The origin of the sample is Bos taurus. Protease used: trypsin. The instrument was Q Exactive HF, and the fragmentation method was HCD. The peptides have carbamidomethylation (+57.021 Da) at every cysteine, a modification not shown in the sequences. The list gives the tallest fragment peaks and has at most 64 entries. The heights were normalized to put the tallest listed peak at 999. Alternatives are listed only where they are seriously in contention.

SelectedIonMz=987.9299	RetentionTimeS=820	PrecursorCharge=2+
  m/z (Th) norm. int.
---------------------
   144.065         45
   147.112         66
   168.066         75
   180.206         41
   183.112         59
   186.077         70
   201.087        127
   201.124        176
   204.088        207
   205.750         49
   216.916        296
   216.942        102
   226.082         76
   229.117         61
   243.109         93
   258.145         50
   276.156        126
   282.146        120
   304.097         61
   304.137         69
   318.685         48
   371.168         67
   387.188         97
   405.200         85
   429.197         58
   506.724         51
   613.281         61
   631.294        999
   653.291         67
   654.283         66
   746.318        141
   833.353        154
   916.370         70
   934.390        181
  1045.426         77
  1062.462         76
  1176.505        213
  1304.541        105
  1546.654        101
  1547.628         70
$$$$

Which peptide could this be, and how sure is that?
EVAENQQNQTSDPEEEK
Est. probability: 99%

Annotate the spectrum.
m/z 147.11: y1 +K
m/z 276.16: y2 +E
m/z 405.20: y3 +E
m/z 631.29: y5 +PE
m/z 746.32: y6 +D
m/z 833.35: y7 +S
m/z 934.39: y8 +T
m/z 1062.46: y9 +Q
m/z 1176.51: y10 +N
m/z 1304.54: y11 +Q
m/z 1546.65: y13 +NQ
m/z 229.12: b2 +EV
m/z 429.20: b4 +AE
m/z 258.15: y2-18
m/z 387.19: y3-18
m/z 613.28: y5-18
m/z 1045.43: y9-17
m/z 282.15: b3-18
m/z 653.29: b6-18
m/z 654.28: b6-17
m/z 201.12: a2
m/z 201.09: internal AE
m/z 243.11: internal NQ
m/z 371.17: internal NQQ

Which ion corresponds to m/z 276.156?
The peak at m/z 276.156 belongs to y2, i.e. the last 2 residues (EK), charge 1+.

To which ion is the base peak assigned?
m/z 631.294, ion y5, the last 5 residues (PEEEK), charge 1+.

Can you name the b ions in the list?
b2 and b4.

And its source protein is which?
Protein 4.1 (EPB41L2, A0A3Q1LWK1), residues 29 to 45.